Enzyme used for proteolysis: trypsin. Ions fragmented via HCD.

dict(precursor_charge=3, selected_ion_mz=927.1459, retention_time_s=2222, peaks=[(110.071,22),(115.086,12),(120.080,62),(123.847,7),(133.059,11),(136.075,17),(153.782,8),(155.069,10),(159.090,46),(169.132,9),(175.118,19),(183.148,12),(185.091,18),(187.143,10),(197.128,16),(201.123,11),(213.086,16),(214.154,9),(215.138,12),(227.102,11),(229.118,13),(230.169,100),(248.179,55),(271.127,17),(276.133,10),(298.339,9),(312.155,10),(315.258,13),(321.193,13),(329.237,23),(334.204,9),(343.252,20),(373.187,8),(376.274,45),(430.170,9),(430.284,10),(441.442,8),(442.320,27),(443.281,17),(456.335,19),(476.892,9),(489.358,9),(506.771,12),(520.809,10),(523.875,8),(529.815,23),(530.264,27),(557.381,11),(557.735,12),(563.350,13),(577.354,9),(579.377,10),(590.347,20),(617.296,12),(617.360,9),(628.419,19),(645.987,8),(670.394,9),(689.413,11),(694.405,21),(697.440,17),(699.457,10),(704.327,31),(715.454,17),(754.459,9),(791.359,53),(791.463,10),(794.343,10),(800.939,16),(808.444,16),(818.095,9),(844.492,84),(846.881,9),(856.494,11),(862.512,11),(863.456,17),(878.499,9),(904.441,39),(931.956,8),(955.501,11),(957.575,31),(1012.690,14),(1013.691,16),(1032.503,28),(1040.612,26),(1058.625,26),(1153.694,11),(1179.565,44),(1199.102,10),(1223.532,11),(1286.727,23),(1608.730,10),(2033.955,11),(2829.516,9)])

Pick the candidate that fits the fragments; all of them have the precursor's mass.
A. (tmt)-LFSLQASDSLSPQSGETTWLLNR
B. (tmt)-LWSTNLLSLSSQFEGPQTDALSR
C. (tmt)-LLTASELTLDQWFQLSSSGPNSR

C fits best. Matching the b and y ions to the spectrum gives 3 for A, 2 for B and 18 for C.

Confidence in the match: confident, 99%
Fragment ions:
* 175.118 = y1 +R
* 530.264 = y5
* 617.296 = y6 +S
* 704.327 = y7 +S
* 791.359 = y8 +S
* 904.441 = y9 +L
* 1032.503 = y10 +Q
* 1179.565 = y11 +F
* 1608.730 = y14 +DQW
* 343.252 = b1 +(tmt)-L
* 456.335 = b2 +L
* 557.381 = b3 +T
* 628.419 = b4 +A
* 715.454 = b5 +S
* 844.492 = b6 +E
* 957.575 = b7 +L
* 1058.625 = b8 +T
* 1286.727 = b10 +LD
* 697.440 = b5-H2O
* 1040.612 = b8-H2O
* 1153.694 = b9-H2O
* 315.258 = a1
* 187.143 = internal LT-CO
* 197.128 = internal LT-H2O
* 201.123 = internal LS
* 215.138 = internal LT
* 229.118 = internal LD
* 276.133 = internal FQ
* 430.170 = internal DQW
* 120.080 = Imm-F
* 159.090 = Imm-W
* 230.169 = cleaved tag